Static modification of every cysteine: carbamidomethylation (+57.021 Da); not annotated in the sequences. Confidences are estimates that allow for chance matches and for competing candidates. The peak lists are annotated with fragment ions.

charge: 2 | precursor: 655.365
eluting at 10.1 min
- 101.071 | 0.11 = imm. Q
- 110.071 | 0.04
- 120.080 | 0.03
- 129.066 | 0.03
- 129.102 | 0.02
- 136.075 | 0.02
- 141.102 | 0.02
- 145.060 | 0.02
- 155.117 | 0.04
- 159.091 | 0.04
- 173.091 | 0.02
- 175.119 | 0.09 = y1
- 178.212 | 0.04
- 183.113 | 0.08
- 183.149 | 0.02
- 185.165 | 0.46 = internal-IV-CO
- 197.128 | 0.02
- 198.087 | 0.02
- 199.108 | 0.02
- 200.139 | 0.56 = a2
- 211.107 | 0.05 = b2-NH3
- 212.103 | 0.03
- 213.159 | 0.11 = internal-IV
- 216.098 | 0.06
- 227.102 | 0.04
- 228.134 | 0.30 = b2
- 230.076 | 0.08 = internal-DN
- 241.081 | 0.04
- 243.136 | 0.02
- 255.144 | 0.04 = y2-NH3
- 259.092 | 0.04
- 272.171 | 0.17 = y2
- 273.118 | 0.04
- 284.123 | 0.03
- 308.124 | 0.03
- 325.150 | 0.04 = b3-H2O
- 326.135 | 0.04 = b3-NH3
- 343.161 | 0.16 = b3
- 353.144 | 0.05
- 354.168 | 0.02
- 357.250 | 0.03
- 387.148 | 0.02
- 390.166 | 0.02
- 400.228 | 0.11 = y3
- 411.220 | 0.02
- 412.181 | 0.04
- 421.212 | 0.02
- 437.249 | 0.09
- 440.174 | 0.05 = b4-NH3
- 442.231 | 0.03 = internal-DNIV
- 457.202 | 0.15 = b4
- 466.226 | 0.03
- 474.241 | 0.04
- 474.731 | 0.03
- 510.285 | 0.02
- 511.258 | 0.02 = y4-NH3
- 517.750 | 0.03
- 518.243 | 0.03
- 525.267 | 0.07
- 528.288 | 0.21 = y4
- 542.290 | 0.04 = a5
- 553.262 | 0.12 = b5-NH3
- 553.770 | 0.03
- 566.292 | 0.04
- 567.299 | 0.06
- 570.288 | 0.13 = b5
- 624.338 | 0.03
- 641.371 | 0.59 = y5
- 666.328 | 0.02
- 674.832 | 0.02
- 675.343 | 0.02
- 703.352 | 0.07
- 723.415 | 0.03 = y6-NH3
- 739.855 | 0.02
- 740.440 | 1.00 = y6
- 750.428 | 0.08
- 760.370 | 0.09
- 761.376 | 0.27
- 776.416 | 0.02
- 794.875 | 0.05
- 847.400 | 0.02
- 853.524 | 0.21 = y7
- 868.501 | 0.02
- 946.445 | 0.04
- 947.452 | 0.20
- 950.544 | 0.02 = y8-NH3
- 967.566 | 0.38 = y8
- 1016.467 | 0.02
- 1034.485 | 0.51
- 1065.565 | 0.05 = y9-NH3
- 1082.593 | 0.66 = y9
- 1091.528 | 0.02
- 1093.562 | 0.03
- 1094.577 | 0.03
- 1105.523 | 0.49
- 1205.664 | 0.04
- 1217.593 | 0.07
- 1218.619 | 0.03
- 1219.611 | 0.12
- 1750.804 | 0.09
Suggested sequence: NLDNIVLQQPR - 99%
Formula: C56H96N18O18
Matched intensity: 60%
Backbone bonds with an ion: 9 of 10
Observed mass: 1308.715 Da
Order taken from the database: N1-L2

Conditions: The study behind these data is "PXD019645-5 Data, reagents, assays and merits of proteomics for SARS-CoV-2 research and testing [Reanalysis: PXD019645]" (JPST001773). Proteins were cut into peptides with trypsin. Instrument used: Orbitrap Fusion Lumos.